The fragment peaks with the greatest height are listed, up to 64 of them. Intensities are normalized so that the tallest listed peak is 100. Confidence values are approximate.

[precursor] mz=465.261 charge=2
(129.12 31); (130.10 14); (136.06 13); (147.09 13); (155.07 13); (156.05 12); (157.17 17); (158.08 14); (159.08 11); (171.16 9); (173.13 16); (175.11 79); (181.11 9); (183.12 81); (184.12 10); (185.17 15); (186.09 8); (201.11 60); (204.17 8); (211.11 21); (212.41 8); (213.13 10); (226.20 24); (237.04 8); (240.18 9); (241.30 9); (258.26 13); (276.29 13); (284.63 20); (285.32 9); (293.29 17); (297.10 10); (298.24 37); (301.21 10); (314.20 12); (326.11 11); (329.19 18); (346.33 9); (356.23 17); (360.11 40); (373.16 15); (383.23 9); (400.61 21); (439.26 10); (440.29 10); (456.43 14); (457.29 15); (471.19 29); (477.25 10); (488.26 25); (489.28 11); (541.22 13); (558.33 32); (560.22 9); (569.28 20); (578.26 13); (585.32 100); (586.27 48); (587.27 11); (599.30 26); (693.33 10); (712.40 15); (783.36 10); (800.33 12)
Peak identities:
m/z 175.11: y1
m/z 276.29: y2
m/z 373.16: y3
m/z 800.33: y7
m/z 201.11: b2
m/z 314.20: b3
m/z 157.17: y1-18
m/z 183.12: b2-18
m/z 383.23: b4-18
m/z 173.13: a2
m/z 356.23: y3-17 or y6-18^2+
m/z 456.43: p-18^2+
Sequence: EALSRPTR 80%; EAQAGKK(+42.01)R 15%
Neutral mass: 928.507 Da

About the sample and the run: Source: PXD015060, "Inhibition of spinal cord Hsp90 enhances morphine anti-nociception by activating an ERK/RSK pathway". This sample is of Mus musculus origin. Spinal cord lysates (100 µg) separated by 10% SDS-PAGE, Coomassie stained, each lane cut into six slices, in-gel trypsin digestion, C18 desalting; LC-MS/MS on Orbitrap Fusion Lumos. Sample conditions: material: spinal cord lysate; extract: SDS-PAGE gel slice, in-gel trypsin digest. Analysis was carried out on Orbitrap Fusion Lumos. MS2 resolution: low (0.5 m/z tolerance).